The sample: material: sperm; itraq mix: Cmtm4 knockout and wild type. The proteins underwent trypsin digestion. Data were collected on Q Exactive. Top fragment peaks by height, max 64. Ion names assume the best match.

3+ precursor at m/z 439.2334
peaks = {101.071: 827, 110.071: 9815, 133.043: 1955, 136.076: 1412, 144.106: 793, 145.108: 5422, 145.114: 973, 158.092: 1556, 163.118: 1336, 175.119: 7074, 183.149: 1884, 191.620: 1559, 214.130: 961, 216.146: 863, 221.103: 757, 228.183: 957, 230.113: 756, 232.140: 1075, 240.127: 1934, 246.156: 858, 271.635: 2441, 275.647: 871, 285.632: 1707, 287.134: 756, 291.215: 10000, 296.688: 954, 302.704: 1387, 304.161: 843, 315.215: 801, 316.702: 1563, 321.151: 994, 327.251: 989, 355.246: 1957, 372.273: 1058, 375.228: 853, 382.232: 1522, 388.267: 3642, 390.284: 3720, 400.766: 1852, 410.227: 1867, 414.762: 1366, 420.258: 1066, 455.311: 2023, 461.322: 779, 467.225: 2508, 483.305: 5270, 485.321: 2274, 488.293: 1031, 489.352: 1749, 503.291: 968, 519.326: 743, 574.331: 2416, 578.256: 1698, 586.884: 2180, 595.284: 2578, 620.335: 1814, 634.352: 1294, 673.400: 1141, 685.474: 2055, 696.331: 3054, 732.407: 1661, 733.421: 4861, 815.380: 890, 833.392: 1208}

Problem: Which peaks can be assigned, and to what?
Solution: 101.071 -> imm. Q | 110.071 -> imm. H | 136.076 -> imm. Y | 145.108 -> whole tag | 158.092 -> y1-NH3 | 175.119 -> y1 | 287.134 -> y2-NH3 | 304.161 -> y2 | 327.251 -> a2 | 355.246 -> b2 | 455.311 -> a3 | 467.225 -> y3 | 483.305 -> b3 | 578.256 -> y4-NH3 | 595.284 -> y4 | 696.331 -> y5 | 815.380 -> y6-H2O | 833.392 -> y6

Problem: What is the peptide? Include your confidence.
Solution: (+144.10)-PLQHTQYER
Reliability: firm

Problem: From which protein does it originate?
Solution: Dolichyl-diphosphooligosaccharide--protein glycosyltransferase 48 kDa subunit (Ddost, O54734), residues 397 to 405.

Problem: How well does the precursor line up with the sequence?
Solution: Expected m/z 439.2340; deviation -1.4 ppm.

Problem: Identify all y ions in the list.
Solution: y1, y2, y3, y4, y5 and y6.